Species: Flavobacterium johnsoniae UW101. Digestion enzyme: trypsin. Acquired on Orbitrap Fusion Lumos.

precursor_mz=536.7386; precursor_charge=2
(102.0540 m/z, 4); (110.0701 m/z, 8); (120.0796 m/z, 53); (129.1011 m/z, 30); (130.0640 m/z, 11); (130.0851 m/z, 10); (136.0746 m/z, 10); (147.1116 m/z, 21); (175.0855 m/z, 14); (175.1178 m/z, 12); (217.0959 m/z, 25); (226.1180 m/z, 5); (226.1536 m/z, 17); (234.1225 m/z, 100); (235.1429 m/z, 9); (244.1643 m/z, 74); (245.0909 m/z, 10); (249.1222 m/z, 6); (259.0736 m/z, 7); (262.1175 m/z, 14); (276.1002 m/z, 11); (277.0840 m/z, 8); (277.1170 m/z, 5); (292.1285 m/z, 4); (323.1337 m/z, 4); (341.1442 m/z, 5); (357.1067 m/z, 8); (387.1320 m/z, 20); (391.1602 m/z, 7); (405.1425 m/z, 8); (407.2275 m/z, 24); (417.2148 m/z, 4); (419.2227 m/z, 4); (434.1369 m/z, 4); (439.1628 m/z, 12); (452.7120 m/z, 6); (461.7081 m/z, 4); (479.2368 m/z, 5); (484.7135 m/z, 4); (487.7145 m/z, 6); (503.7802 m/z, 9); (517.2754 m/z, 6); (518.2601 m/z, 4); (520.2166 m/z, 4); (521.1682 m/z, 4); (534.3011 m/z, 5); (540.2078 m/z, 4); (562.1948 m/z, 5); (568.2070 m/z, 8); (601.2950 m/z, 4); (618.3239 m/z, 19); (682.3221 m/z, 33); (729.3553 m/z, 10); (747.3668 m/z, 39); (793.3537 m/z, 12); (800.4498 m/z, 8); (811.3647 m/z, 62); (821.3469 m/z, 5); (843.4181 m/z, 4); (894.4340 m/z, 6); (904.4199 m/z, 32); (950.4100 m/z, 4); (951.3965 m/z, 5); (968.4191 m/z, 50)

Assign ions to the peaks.
102.0540 (imm(E)), 120.0796 (imm(F)), 129.1011 (y1-18), 130.0851 (y1-17), 136.0746 (imm(Y)), 147.1116 (y1), 226.1536 (y2-18), 234.1225 (a2), 244.1643 (y2), 245.0909 (b2-17), 249.1222 (int FE-28), 259.0736 (int EM[Oxidation]-18), 262.1175 (b2), 276.1002 (int M[Oxidation]Q), 277.0840 (int EM[Oxidation]), 277.1170 (int FE), 292.1285 (int QY), 387.1320 (int EM[Oxidation]Q-18), 391.1602 (b3), 405.1425 (int EM[Oxidation]Q), 407.2275 (y3), 439.1628 (int M[Oxidation]QY), 517.2754 (y4-18), 518.2601 (y4-17), 521.1682 (b4-17), 568.2070 (int EM[Oxidation]QY), 618.3239 (y5-64), 682.3221 (y5), 747.3668 (y6-64), 793.3537 (y6-18), 811.3647 (y6), 894.4340 (y7-64)

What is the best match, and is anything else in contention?
- NFEM[Oxidation]QYPK: 0.99

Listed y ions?
y1, y2, y3, y5 and y6.